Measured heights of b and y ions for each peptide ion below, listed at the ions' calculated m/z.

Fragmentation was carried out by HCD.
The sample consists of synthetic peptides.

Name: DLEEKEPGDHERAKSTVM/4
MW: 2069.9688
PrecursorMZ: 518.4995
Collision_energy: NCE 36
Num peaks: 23
150.058 100 y1
229.118 49 b2
249.127 15 y2
358.161 9 b3
396.723 2 y7^2+
443.219 15 y12^3+
461.245 1 y8^2+
487.203 4 b4
528.931 6 y14^3+
529.774 17 y9^2+
571.946 4 y15^3+
587.288 5 y10^2+
608.290 3 b16^3+
614.960 10 y16^3+
615.298 11 b5
615.798 8 y11^2+
641.313 5 b17^3+
652.655 1 y17^3+
664.325 50 y12^2+
728.846 6 y13^2+
744.341 6 b6
792.440 1 y7
792.894 4 y14^2+

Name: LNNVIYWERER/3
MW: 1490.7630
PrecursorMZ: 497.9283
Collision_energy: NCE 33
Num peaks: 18
175.119 30 y1
228.134 37 b2
230.635 5 y3^2+
295.156 2 y4^2+
304.162 4 y2
342.177 11 b3
388.196 9 y5^2+
441.246 4 b4
460.263 8 y3
469.728 48 y6^2+
526.270 91 y7^2+
575.804 35 y8^2+
589.305 2 y4
632.825 100 y9^2+
689.847 97 y10^2+
775.385 3 y5
938.448 5 y6
1051.532 2 y7

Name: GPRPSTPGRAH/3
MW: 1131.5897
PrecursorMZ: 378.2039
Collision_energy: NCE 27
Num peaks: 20
155.081 2 b2
156.077 7 y1
156.095 2 b3^2+
227.114 1 y2
248.137 4 b5^2+
269.148 74 y5^2+
298.661 5 b6^2+
311.183 15 b3
319.672 2 y6^2+
383.215 2 y3
408.235 1 b4
440.236 28 y4
453.749 5 b9^2+
489.267 4 b10^2+
489.765 4 y9^2+
495.267 32 b5
537.289 100 y5
538.291 21 y10^2+
596.315 23 b6
638.337 1 y6

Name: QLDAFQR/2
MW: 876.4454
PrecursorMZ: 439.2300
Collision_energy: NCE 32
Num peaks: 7
175.119 38 y1
242.150 4 b2
303.178 28 y2
450.246 52 y3
521.283 54 y4
636.310 100 y5
749.394 10 y6

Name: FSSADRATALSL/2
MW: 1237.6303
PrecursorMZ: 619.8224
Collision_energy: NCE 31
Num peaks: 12
132.102 36 y1
219.134 94 y2
235.108 17 b2
454.217 8 b9^2+
664.305 7 b6
836.390 14 b8
907.427 100 b9
917.505 14 y9
1004.537 41 y10
1020.511 99 b10
1091.569 19 y11
1107.543 16 b11

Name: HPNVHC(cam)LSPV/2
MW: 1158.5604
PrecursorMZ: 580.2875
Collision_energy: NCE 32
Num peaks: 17
118.086 2 y1
215.139 100 y2
235.119 8 b2
293.148 3 b5^2+
302.171 17 y3
373.164 27 b6^2+
429.706 9 b7^2+
448.230 9 b4
473.222 16 b8^2+
511.758 1 y9^2+
521.748 3 b9^2+
585.289 11 b5
712.345 2 y6
745.320 7 b6
858.404 11 b7
945.436 20 b8
1022.509 5 y9

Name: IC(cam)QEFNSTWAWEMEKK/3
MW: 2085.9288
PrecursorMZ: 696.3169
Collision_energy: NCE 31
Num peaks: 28
147.113 17 y1
274.122 59 b2
275.208 40 y2
402.181 11 b3
404.250 11 y3
425.710 4 y6^2+
461.229 8 y7^2+
531.223 11 b4
535.291 37 y4
554.268 13 y8^2+
604.792 3 y9^2+
648.308 10 y10^2+
664.333 44 y5
678.292 9 b5
705.330 12 y11^2+
778.864 29 y12^2+
792.334 9 b6
843.385 26 y13^2+
850.413 90 y6
907.414 30 y14^2+
921.450 100 y7
980.414 3 b8
987.430 36 y15^2+
1107.529 63 y8
1208.577 25 y9
1295.609 20 y10
1409.652 15 y11
1556.720 8 y12

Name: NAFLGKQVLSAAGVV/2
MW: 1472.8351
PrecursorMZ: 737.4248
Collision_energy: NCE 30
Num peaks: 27
118.086 7 y1
186.087 37 b2
217.155 26 y2
274.176 7 y3
333.156 100 b3
345.213 7 y4
380.211 4 b7^2+
416.250 6 y5
429.745 16 b8^2+
446.240 32 b4
486.287 29 b9^2+
503.282 8 y6
529.803 53 b10^2+
565.322 18 b11^2+
600.840 32 b12^2+
616.366 4 y7
629.351 23 b13^2+
631.356 4 b6
759.415 20 b7
858.483 39 b8
971.567 38 b9
1028.610 8 y11
1058.599 13 b10
1129.636 16 b11
1141.694 10 y12
1200.674 9 b12
1257.695 38 b13

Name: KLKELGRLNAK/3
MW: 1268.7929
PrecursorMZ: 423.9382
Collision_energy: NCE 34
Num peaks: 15
147.113 22 y1
218.150 13 y2
242.186 20 b2
332.193 4 y3
386.245 11 y7^2+
445.277 7 y4
450.767 22 y8^2+
514.814 91 y9^2+
526.832 16 b9^2+
562.351 11 b10^2+
571.356 60 y10^2+
658.399 31 y6
771.484 56 y7
900.526 100 y8
1028.621 4 y9

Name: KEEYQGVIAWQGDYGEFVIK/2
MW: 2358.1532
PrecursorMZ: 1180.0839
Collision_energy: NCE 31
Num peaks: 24
147.113 31 y1
258.145 15 b2
260.197 50 y2
359.265 27 y3
387.187 23 b3
506.334 46 y4
550.251 23 b4
635.376 4 y5
678.309 35 b5
692.398 31 y6
735.331 19 b6
834.399 100 b7
855.461 54 y7
947.483 92 b8
970.488 12 y8
1018.520 69 b9
1027.510 62 y9
1155.568 38 y10
1204.600 38 b10
1341.647 50 y11
1412.684 65 y12
1504.707 12 b13
1525.769 31 y13
1681.858 12 y15